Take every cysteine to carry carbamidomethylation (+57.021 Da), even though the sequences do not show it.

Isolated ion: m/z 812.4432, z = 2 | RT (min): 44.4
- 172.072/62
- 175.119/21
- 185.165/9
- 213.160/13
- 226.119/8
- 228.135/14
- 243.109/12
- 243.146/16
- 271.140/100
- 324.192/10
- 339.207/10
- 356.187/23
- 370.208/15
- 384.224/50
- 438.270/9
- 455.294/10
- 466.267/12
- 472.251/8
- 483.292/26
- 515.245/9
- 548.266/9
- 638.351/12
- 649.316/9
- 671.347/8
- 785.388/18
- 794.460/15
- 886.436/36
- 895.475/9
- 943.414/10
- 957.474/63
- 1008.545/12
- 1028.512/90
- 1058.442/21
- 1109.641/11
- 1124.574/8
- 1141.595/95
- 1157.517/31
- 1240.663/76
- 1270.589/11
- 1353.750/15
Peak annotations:
mz,ion
515.245,y5
671.347,y6
785.388,y7
886.436,y8
957.474,y9
1028.512,y10
1141.595,y11
1240.663,y12
1353.750,y13
172.072,b2
271.140,b3
384.224,b4
483.292,b5
1109.641,b11
1124.574,y11-NH3
466.267,b5-NH3
243.146,a3
455.294,a5
185.165,VI-CO internal
213.160,VI internal
Putative peptide: GNVIVIAATNRPNAVD
Estimated probability: 0.99
Other possibilities: n/a
Modified residues: none | Error: -1.3 ppm | Share of listed intensity explained: 73% | Measured neutral mass: 1622.872 Da | Peptide ends: one end was not made by the enzyme

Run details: Recorded for this sample: organism: Metallosphaera javensis and Candidatus Micrarchaeota ARM-1; material: whole cells; treatment: co-culture with symbiont ARM-1. Enzymatic digestion was performed using trypsin. MS/MS on Orbitrap Exploris 480, fragmentation by HCD.